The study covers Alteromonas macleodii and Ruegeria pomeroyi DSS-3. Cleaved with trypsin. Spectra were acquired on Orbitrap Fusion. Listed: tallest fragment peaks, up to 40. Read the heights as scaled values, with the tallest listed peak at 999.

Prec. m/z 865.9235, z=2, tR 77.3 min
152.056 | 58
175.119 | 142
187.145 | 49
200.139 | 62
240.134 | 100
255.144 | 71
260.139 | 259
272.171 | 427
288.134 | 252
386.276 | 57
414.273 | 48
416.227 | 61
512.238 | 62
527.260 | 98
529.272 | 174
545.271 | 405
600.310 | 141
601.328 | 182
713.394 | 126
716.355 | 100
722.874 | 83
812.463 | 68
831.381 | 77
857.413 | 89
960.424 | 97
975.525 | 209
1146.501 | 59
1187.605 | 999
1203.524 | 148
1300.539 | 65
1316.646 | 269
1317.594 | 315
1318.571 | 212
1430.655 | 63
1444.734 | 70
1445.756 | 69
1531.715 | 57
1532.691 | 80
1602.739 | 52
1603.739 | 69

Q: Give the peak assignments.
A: {"y(1)": 175.119, "b(2)": 200.139, "y(2)-NH3": 255.144, "y(2)": 272.171, "a(4)": 386.276, "b(4)": 414.273, "y(5)": 601.328, "y(6)": 716.355, "y(7)": 831.381, "prec-NH3^2": 857.413, "y(8)": 960.424, "y(9)": 1146.501, "y(10)": 1203.524, "y(11)-NH3": 1300.539, "y(12)": 1430.655, "y(13)": 1531.715, "y(14)": 1602.739, "y(14) 13C": 1603.739}

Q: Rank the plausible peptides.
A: {"KATINGWEDDLSEPR": "99%"}
Probable co-eluting peptide: TWKEPDYVLAPQER (2+, m/z 866.44): b(2) 288.134, b(3) 416.227, y(4) 529.272, b(4) 545.271, y(5) 600.310, y(6) 713.394, y(7) 812.463, y(8) 975.525, y(10) 1187.605, y(11) 1316.646, y(12) 1444.734